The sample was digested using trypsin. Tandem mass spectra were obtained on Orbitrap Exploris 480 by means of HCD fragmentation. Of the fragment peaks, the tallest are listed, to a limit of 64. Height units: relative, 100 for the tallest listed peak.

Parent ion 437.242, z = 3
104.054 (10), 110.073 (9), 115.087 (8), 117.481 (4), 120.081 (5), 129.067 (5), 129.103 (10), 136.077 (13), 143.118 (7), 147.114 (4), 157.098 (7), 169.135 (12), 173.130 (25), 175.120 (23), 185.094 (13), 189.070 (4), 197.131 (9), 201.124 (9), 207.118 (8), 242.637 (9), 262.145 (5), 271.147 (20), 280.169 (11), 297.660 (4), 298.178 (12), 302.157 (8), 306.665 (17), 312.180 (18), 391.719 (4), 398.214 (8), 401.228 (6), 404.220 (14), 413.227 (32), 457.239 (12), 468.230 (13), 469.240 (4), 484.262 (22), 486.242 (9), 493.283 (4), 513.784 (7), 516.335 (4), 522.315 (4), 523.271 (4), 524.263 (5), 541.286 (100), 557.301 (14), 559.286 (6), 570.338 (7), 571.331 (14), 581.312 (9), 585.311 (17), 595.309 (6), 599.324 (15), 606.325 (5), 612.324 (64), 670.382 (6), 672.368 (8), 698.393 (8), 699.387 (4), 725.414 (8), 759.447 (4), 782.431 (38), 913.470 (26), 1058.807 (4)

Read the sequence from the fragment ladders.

The precursor ion at m/z 437.242 carries charge 3+, so its neutral mass is 1308.704 Da.

y series read C-terminus first; origin at water plus a proton (19.018):
y1 175.120: +156.102 = R
y2 312.180: +137.060 = H
y3 413.227: +101.047 = T
y4 484.262: +71.035 = A
y5 541.286: +57.024 = G
y6 612.324: +71.038 = A
y7 725.414: +113.090 = L/I
y8 782.431: +57.017 = G
y9 913.470: +131.039 = M
Delta mass, final y ion to intact peptide (MH+): 396.24 = a gap of unknown composition

The b ions, taken from the N-terminus, build up from a proton (1.007):
b2 197.131: +196.124 = a gap that could be P + V
b ion 585.311: +388.180 = a gap of unknown composition
b ion 698.393: +113.082 = L/I

From b 197.131, y 913.470 and the neutral mass: 200.12 = a gap that could be L/I + S, or T + V

These singly charged ions give only part of the sequence: [gap 196.124][gap 200.12]MGLAGATHR. L is written for L/I.

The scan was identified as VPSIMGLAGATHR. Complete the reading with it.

- VP: calculated 196.121, observed 196.124
- SI: calculated 200.116, observed 200.12
The whole peptide comes to 1308.697 Da, against 1308.704 measured.

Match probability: 0.99
Assignments:
175.120: y1
312.180: y2
413.227: y3
207.118: y3(2+)
484.262: y4
242.637: y4(2+)
541.286: y5
271.147: y5(2+)
612.324: y6
306.665: y6(2+)
725.414: y7
782.431: y8
391.719: y8(2+)
913.470: y9
457.239: y9(2+)
513.784: y10(2+)
557.301: y11(2+)
404.220: y12(3+)
197.131: b2
585.311: b6
698.393: b7
523.271: y5-H2O
524.263: y5-NH3
262.145: y5-H2O(2+)
297.660: y6-H2O(2+)
169.135: a2
129.067: int. AG
157.098: int. PS-CO
173.130: int. SI-CO
185.094: int. PS
189.070: int. MG
201.124: int. SI
280.169: int. PSI-H2O
298.178: int. PSI
302.157: int. IMG
486.242: int. PSIMG
599.324: int. PSIMGL
104.054: imm(M)
110.073: imm(H)